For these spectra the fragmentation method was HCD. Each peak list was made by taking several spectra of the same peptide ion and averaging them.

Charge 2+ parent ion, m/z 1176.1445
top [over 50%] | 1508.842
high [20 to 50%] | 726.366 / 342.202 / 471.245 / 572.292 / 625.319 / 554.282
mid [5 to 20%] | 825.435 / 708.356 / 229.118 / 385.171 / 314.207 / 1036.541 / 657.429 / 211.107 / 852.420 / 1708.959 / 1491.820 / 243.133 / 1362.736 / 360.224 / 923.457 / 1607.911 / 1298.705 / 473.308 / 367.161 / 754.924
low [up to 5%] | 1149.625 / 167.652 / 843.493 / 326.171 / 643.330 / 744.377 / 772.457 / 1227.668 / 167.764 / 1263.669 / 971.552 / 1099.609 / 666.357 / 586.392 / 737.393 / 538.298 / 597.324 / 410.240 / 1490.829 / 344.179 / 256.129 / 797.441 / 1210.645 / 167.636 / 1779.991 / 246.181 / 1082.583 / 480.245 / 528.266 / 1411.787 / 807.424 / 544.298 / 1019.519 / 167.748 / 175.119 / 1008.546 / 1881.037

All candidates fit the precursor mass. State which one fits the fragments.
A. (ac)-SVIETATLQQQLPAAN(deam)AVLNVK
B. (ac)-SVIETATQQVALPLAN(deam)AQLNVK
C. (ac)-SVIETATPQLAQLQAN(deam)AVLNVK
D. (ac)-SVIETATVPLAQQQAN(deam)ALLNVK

D. b and y ions that find a matching peak: 13 for A, 14 for B, 14 for C and 23 for D.

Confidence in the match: 0.99
Explained peaks: 211.107 is b2-H2O | 229.118 is b2 | 243.133 is internal IE | 246.181 is y2 | 314.207 is a3 | 326.171 is internal IET-H2O | 342.202 is b3 | 344.179 is internal IET | 360.224 is y3 | 410.240 is internal PLAQ | 471.245 is b4 | 473.308 is y4 | 538.298 is internal PLAQQ | 544.298 is a5 | 554.282 is b5-H2O | 572.292 is b5 | 586.392 is y5 | 625.319 is b6-H2O | 643.330 is b6 | 657.429 is y6 | 666.357 is internal PLAQQQ | 726.366 is b7-H2O | 744.377 is b7 | 754.924 is y14++ | 772.457 is y7 | 825.435 is b8-H2O | 843.493 is y8 | 971.552 is y9 | 1082.583 is y10-NH3 | 1099.609 is y10 | 1210.645 is y11-NH3 | 1227.668 is y11 | 1298.705 is y12 | 1362.736 is b13-H2O | 1411.787 is y13 | 1607.911 is y15 | 1708.959 is y16 | 1779.991 is y17 | 1881.037 is y18